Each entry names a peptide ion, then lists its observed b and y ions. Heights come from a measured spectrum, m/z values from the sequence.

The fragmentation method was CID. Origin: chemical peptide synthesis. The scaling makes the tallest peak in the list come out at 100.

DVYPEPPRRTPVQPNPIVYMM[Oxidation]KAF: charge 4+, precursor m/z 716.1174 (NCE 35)
- 215.103/3 b2
- 237.123/1 y2
- 322.151/3 y5^2+
- 365.218/2 y3
- 378.166/5 b3
- 403.682/17 y6^2+
- 453.217/17 y7^2+
- 469.917/2 b12^3+
- 475.219/2 b4
- 512.254/16 y4
- 512.604/16 b13^3+
- 544.955/2 b14^3+
- 555.788/3 b9^2+
- 558.285/11 y9^2+
- 582.969/37 b15^3+
- 604.261/8 b5
- 606.312/12 b10^2+
- 615.307/57 y10^2+
- 615.320/57 b16^3+
- 643.294/100 y5
- 653.015/41 b17^3+
- 663.833/6 y11^2+
- 686.037/73 b18^3+
- 688.701/17 y17^3+
- 701.314/14 b6
- 704.373/13 b12^2+
- 721.052/1 y18^3+
- 740.392/17 b19^3+
- 753.403/5 y19^3+
- 768.402/7 b13^2+
- 796.417/3 y20^3+
- 798.367/5 b7
- 806.358/61 y6
- 816.928/2 b14^2+
- 828.768/27 y21^3+
- 833.084/13 b21^3+
- 873.950/69 b15^2+
- 876.447/34 y15^2+
- 905.426/69 y7
- 922.476/4 b16^2+
- 954.468/4 b8
- 954.497/4 y16^2+
- 979.018/86 b17^2+
- 1018.510/3 y8
- 1028.552/73 b18^2+
- 1032.548/1 y17^2+
- 1110.084/13 b19^2+
- 1110.569/13 b9
- 1115.563/2 y9
- 1129.600/1 y19^2+
- 1211.617/1 b10
- 1229.606/1 y10
- 1242.648/1 y21^2+
- 1249.122/3 b21^2+
- 1326.658/1 y11

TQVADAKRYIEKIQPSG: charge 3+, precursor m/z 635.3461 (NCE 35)
- 230.114/9 b2
- 260.124/5 y3
- 315.184/1 y6^2+
- 329.182/3 b3
- 388.183/1 y4
- 400.219/1 b4
- 435.743/1 b8^2+
- 436.248/1 y8^2+
- 501.267/1 y5
- 515.246/2 b5
- 517.275/1 b9^2+
- 573.817/3 b10^2+
- 586.283/3 b6
- 595.830/11 y10^2+
- 629.362/2 y6
- 638.338/1 b11^2+
- 659.878/2 y11^2+
- 695.396/13 y12^2+
- 702.386/1 b12^2+
- 714.378/1 b7
- 752.910/13 y13^2+
- 758.404/5 y7
- 788.428/49 y14^2+
- 822.957/24 b14^2+
- 837.962/100 y15^2+
- 870.479/1 b8
- 871.483/1 b15^2+
- 871.488/1 y8
- 901.992/1 y16^2+
- 914.999/1 b16^2+
- 1033.542/1 b9
- 1034.552/1 y9
- 1146.627/1 b10
- 1190.653/1 y10
- 1275.669/1 b11
- 1318.748/1 y11
- 1389.785/1 y12
- 1403.764/1 b12
- 1504.812/1 y13
- 1575.849/1 y14

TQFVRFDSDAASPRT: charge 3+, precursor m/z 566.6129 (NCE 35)
- 187.113/1 y3^2+
- 230.114/18 b2
- 266.148/1 y5^2+
- 276.167/1 y2
- 301.666/1 y6^2+
- 316.679/1 b5^2+
- 359.180/1 y7^2+
- 373.219/11 y3
- 377.182/4 b3
- 390.214/1 b6^2+
- 402.696/1 y8^2+
- 447.727/5 b7^2+
- 460.209/28 y9^2+
- 460.251/28 y4
- 476.250/2 b4
- 491.243/3 b8^2+
- 531.289/33 y5
- 533.744/3 y10^2+
- 548.757/13 b9^2+
- 584.275/16 b10^2+
- 602.326/13 y6
- 611.794/7 y11^2+
- 619.794/11 b11^2+
- 632.352/2 b5
- 661.328/10 y12^2+
- 663.310/5 b12^2+
- 711.836/1 b13^2+
- 717.353/5 y7
- 734.863/100 y13^2+
- 779.420/1 b6
- 789.887/3 b14^2+
- 798.892/1 y14^2+
- 804.385/4 y8
- 894.447/2 b7
- 919.412/1 y9
- 981.479/1 b8
- 1066.480/1 y10
- 1096.506/1 b9
- 1167.543/1 b10
- 1222.581/1 y11
- 1238.580/1 b11
- 1325.612/1 b12

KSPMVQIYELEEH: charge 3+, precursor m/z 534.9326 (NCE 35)
- 156.077/3 y1
- 157.097/1 b3^2+
- 216.134/1 b2
- 264.127/4 y4^2+
- 272.152/3 b5^2+
- 285.119/9 y2
- 313.187/1 b3
- 328.648/5 y5^2+
- 336.181/41 b6^2+
- 392.723/42 b7^2+
- 410.180/54 y6^2+
- 414.162/42 y3
- 444.228/12 b4
- 466.722/35 y7^2+
- 474.255/42 b8^2+
- 527.246/47 y4
- 538.776/2 b9^2+
- 543.296/23 b5
- 580.285/4 y9^2+
- 595.318/32 b10^2+
- 645.805/3 y10^2+
- 656.289/82 y5
- 659.839/20 b11^2+
- 671.354/67 b6
- 694.332/9 y11^2+
- 724.361/5 b12^2+
- 737.848/7 y12^2+
- 784.439/55 b7
- 819.352/100 y6
- 932.436/28 y7
- 947.502/6 b8
- 1060.495/1 y8
- 1076.544/5 b9
- 1159.563/1 y9
- 1189.629/1 b10
- 1290.604/1 y10
- 1318.671/1 b11

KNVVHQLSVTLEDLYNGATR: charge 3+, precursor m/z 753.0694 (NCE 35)
- 221.145/1 b4^2+
- 243.145/4 b2
- 276.167/4 y2
- 289.674/1 b5^2+
- 341.169/1 y6^2+
- 342.214/3 b3
- 347.204/3 y3
- 353.703/4 b6^2+
- 404.225/17 y4
- 410.245/6 b7^2+
- 441.282/5 b4
- 453.761/9 b8^2+
- 455.225/1 y8^2+
- 503.296/16 b9^2+
- 518.268/37 y5
- 553.819/29 b10^2+
- 576.288/5 y10^2+
- 578.341/11 b5
- 610.362/25 b11^2+
- 626.812/5 y11^2+
- 674.883/82 b12^2+
- 676.346/10 y12^2+
- 681.331/80 y6
- 706.399/12 b6
- 732.396/47 b13^2+
- 776.404/4 y14^2+
- 788.938/100 b14^2+
- 794.416/24 y7
- 819.484/14 b7
- 840.434/5 y15^2+
- 870.470/63 b15^2+
- 906.516/4 b8
- 909.442/57 y8
- 927.491/44 b16^2+
- 956.002/8 b17^2+
- 991.521/26 b18^2+
- 1005.584/8 b9
- 1038.485/38 y9
- 1042.045/13 b19^2+
- 1065.053/18 y19^2+
- 1106.632/10 b10
- 1151.569/13 y10
- 1219.716/2 b11
- 1252.617/10 y11
- 1348.758/1 b12
- 1351.685/1 y12
- 1438.717/2 y13
- 1551.801/1 y14

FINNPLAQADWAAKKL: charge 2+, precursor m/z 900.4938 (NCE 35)
- 260.197/5 y2
- 261.160/2 b2
- 375.203/6 b3
- 388.292/9 y3
- 459.329/11 y4
- 489.246/13 b4
- 530.366/12 y5
- 551.306/5 y10^2+
- 586.298/6 b5
- 607.848/2 y11^2+
- 656.375/32 y12^2+
- 699.382/13 b6
- 713.396/25 y13^2+
- 716.445/82 y6
- 770.418/100 y14^2+
- 770.420/100 b7
- 826.960/24 y15^2+
- 831.472/21 y7
- 834.946/45 b15^2+
- 902.509/1 y8
- 969.515/9 b9
- 1030.568/38 y9
- 1084.542/52 b10
- 1101.605/50 y10
- 1214.689/15 y11
- 1270.621/10 b11
- 1311.742/85 y12
- 1341.659/13 b12
- 1412.696/17 b13
- 1425.785/13 y13
- 1539.828/9 y14
- 1540.791/14 b14
- 1652.912/1 y15
- 1668.886/1 b15